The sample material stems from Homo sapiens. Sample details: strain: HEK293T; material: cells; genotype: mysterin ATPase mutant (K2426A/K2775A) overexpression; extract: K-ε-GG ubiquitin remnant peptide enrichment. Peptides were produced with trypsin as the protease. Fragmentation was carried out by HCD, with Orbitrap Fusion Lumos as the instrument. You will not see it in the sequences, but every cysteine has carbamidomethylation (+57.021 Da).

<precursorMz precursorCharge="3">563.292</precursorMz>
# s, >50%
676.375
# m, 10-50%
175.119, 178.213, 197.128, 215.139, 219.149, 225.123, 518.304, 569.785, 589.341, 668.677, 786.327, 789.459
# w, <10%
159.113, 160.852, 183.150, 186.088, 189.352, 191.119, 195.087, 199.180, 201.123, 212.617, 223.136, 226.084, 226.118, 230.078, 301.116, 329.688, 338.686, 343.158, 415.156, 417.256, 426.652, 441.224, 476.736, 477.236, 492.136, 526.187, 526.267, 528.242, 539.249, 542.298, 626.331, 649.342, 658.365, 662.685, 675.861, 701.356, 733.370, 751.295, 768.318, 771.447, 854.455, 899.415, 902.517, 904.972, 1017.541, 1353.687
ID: ELENANDLLSATK[GG]R
Confidence: confident, 99%
PTMs: a diglycine remnant of ubiquitin on K13
Monoisotopic mass: 1686.8537 Da
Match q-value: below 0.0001
Protein match: Nucleoprotein TPR (TPR, P12270)
Taxon: Homo sapiens
Observed mass: 1686.854 Da
Order taken from the database: E1-D7
Assigned peaks: y1 175.12, internal NA 186.09, internal LS 201.12, a2 215.14, b2-H2O 225.12, internal ND 230.08, internal AND 301.12, y5-H2O^2 329.69, internal NDL 343.16, internal NAND 415.16, y2 417.26, y3 518.30, b5-H2O 539.25, y4 589.34, y5-H2O 658.37, y5 676.38, b7-H2O 768.32, y6-H2O 771.45, b7 786.33, y6 789.46, b8 899.42